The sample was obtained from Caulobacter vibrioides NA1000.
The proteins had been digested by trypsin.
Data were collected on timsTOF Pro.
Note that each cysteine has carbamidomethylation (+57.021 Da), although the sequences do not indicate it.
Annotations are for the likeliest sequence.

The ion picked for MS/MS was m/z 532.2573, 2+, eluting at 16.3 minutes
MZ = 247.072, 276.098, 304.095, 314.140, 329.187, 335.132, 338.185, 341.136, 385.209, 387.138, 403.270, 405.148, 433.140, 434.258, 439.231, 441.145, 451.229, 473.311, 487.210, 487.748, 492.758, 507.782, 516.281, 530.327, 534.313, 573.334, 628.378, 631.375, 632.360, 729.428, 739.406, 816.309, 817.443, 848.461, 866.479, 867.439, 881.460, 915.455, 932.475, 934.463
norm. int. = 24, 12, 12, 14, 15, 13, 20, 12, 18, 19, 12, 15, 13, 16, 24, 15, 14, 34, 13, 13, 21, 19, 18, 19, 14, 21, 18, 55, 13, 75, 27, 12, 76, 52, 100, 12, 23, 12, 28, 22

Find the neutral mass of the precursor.
Using (m/z − 1.00728) × 2, the mass is 1062.500 Da.

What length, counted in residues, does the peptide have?
Length: 11 residues.

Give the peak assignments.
[(473.311, "y5"), (530.327, "y6"), (631.375, "y7"), (817.443, "y9"), (932.475, "y10"), (247.072, "b2"), (304.095, "b3"), (433.140, "b4"), (915.455, "y10-NH3"), (276.098, "a3")]

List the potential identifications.
MDGETGAAAIK
Estimated probability: 99%

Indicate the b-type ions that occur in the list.
b2, b3 and b4.

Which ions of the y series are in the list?
y5, y6, y7, y9 and y10.